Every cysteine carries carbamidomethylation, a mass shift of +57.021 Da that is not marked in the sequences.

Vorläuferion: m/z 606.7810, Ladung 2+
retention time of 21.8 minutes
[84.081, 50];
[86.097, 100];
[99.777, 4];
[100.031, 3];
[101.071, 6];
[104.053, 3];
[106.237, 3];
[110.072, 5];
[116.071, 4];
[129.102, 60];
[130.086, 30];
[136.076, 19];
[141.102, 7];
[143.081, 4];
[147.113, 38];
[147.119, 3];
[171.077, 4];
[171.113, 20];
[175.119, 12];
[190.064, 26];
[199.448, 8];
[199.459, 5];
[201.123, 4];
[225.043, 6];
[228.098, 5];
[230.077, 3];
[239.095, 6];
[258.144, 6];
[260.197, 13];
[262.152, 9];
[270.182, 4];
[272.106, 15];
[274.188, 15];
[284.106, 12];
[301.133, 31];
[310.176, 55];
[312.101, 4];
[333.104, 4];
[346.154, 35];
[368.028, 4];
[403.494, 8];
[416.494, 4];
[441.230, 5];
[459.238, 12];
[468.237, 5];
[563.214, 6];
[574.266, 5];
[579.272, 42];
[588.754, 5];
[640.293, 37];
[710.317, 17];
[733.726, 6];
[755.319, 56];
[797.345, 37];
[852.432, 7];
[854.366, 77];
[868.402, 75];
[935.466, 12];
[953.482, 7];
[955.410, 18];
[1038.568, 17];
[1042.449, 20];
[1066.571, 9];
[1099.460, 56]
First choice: IGSTGSMSTESR
Confidence: toss-up, 50%
Other contenders: LGSTGSMSTESR (toss-up, 50%)
Neutral mass: 1211.547 Da
Fragment annotation for the first candidate: [(175.119, "y1"), (262.152, "y2"), (579.272, "y5"), (710.317, "y6"), (797.345, "y7"), (854.366, "y8"), (955.410, "y9"), (1042.449, "y10"), (1099.460, "y11"), (171.113, "b2"), (258.144, "b3"), (86.097, "L/I immonium"), (104.053, "M immonium")]

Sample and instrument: Organism(s): Schistosoma mansoni. Conditions of this sample: material: esophageal fragment; time: adult, 45 days after mouse infection. The sample was digested using trypsin.